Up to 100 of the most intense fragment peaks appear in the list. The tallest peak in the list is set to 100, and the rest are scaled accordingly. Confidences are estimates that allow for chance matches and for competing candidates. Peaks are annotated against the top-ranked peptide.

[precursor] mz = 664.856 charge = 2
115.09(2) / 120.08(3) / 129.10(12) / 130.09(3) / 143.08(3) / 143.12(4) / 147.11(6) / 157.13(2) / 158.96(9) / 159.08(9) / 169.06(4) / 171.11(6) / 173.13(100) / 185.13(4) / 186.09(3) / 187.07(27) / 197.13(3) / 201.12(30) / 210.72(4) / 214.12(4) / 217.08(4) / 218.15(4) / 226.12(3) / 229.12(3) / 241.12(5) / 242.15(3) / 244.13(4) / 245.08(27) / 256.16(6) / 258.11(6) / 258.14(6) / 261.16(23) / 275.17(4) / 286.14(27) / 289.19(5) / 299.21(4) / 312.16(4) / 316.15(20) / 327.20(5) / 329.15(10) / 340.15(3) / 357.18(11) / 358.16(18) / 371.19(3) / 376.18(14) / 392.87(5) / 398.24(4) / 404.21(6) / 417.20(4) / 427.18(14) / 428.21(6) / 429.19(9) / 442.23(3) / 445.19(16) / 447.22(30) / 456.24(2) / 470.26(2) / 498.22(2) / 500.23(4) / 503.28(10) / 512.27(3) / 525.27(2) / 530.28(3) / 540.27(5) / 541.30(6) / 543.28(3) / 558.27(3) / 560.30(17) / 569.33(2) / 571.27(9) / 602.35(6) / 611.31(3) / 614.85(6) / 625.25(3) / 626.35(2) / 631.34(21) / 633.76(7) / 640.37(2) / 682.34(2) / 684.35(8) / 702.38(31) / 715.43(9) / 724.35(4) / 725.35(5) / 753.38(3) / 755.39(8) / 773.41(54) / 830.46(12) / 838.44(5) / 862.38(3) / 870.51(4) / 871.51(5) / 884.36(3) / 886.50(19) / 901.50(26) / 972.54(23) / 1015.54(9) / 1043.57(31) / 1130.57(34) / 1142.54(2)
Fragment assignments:
147.11: y1
218.15: y2
289.19: y3
404.21: y4
503.28: y5
602.35: y6
715.43: y7
830.46: y8
901.50: y9
972.54: y10
1043.57: y11
187.07: b2
286.14: b3
357.18: b4
428.21: b5
129.10: y1-H2O
130.09: y1-NH3
201.12: y2-NH3
169.06: b2-H2O
159.08: a2
258.14: a3
214.12: int AAA
242.15: int AVA
258.11: int AAD
329.15: int AAAD
371.19: int AADL
Matches:
* DAVAAADLVVDAAK	very strong
Explained intensity: 30%; Backbone bonds with an ion: 12 of 13; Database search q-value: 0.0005; From protein: Putative glyceraldehyde-3-phosphate dehydrogenase, phosphorylating (gap, A0A060HNE8); Protein's organism: Nitrososphaera viennensis; Observed mass: 1327.697 Da; Stretches of unproven order: D1-A2

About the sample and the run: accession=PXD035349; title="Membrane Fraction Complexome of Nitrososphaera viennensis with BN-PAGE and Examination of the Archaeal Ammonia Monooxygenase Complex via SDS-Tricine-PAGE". The sample under study is from Nitrososphaera viennensis EN76. The study characterises the membrane protein complexes of the ammonia-oxidizing archaeon Nitrososphaera viennensis to determine the subunit composition of the ammonia monooxygenase (AMO) complex. Membrane proteins from bioreactor-grown cells were separated by blue native PAGE, and gel bands were analysed by proteomics. The main AMO band was further resolved by SDS-Tricine-PAGE, and an AmoC band was digested with trypsin, chymotrypsin or GluC to distinguish AmoC homologs. Recorded for this sample: strain: EN76; material: membrane fraction; medium: freshwater medium with ammonium chloride and pyruvate; setting: continuous bioreactor culture; extract: n-dodecyl-beta-D-maltoside solubilised membrane proteins, gel bands. The proteins had been digested by trypsin. The spectra were recorded on Q Exactive HF. Fragments with a clear isotope pattern were recalculated as singly charged ions.